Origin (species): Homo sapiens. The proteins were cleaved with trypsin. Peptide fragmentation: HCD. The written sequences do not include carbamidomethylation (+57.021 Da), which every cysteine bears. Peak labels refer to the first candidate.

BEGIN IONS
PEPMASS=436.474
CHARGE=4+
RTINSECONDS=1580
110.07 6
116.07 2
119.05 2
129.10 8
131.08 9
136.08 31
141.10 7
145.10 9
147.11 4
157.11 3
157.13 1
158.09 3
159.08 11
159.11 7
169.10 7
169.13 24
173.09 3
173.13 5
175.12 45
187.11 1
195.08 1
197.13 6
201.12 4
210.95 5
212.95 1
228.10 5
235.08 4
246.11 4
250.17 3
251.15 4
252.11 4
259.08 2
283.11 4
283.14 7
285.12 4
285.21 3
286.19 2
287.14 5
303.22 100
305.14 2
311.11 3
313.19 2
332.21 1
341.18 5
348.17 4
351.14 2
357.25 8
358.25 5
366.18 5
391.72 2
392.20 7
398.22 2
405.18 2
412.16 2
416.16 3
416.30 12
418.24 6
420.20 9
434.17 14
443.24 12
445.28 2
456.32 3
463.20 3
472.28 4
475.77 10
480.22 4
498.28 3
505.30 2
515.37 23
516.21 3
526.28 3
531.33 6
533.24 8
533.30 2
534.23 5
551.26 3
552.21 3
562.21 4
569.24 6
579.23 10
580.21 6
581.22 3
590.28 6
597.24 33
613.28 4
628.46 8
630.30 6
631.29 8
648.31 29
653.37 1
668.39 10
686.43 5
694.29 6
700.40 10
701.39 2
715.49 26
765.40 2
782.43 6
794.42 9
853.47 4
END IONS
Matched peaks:
175.12  y1
303.22  y2
418.24  y3
531.33  y4
668.39  y5
782.43  y6
391.72  y6 2+
853.47  y7
475.77  y8 2+
159.08  b2
287.14  b3
434.17  b4
597.24  b5
694.29  b6
157.11  y1-H2O
158.09  y1-NH3
285.21  y2-H2O
286.19  y2-NH3
765.40  y6-NH3
416.16  b4-H2O
533.24  b5-CH4SO
579.23  b5-H2O
580.21  b5-NH3
630.30  b6-CH4SO
131.08  a2
569.24  a5
141.10  int PA-CO
169.10  int PA
169.13  int PV-CO
197.13  int PV
251.15  int HL
252.11  int NH
283.11  int M[Oxidation]Y-CO
283.14  int PAN
311.11  int M[Oxidation]Y
366.18  int HLD
420.20  int PANH
480.22  int NHLD
648.31  int PANHLD
110.07  imm. H
136.08  imm. Y
Rank 1: TGQM[Oxidation]YPVPANHLDKR
Confidence: near certain
Formula: C75H119N23O23S; Monoisotopic mass: 1741.8570 Da; Matched intensity: 62%; Backbone bonds with an ion: 13 of 14; Observed mass: 1741.867 Da; Stretches of unproven order: T1-G2